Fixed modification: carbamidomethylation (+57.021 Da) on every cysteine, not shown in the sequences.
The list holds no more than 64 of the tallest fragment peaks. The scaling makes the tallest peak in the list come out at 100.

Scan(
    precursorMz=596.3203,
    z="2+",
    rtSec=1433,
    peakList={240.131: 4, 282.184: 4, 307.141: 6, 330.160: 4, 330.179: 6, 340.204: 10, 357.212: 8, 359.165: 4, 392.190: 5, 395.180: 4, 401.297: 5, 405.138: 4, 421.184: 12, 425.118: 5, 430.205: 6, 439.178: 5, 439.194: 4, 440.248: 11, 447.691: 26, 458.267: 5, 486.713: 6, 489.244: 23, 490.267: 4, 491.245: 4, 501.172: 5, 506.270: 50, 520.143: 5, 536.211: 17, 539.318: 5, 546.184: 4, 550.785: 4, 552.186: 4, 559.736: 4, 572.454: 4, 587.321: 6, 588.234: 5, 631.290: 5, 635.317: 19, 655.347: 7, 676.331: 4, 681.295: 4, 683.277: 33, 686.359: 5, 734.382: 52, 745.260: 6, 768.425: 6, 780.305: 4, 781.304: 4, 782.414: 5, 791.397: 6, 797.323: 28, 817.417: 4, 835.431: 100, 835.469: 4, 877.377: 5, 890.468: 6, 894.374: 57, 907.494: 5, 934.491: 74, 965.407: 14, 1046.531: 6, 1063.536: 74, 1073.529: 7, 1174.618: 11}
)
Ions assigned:
- y4, 506.27
- y5 +E, 635.32
- y6 +V, 734.38
- y7 +T, 835.43
- y8 +V, 934.49
- y9 +E, 1063.54
- b3 +KEV, 357.21
- b4 +T, 458.27
- b6 +VE, 686.36
- y3-NH3, 392.19
- y4-NH3, 489.24
- y7-H2O, 817.42
- y9-NH3, 1046.53
- b2-H2O, 240.13
- b4-H2O, 440.25
- b5-H2O, 539.32
- p-H2O^2+, 587.32
ID: KEVTVEPSFR (99%)
PTMs: none
Molecular formula: C53H86N14O17
Calculated mass: 1190.6295 Da
Precursor mass error: -2.9 ppm
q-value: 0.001
Stretches of unproven order: P7-R10

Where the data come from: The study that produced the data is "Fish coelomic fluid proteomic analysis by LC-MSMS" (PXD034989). Protease: trypsin. The experiment used timsTOF Pro as its mass spectrometer.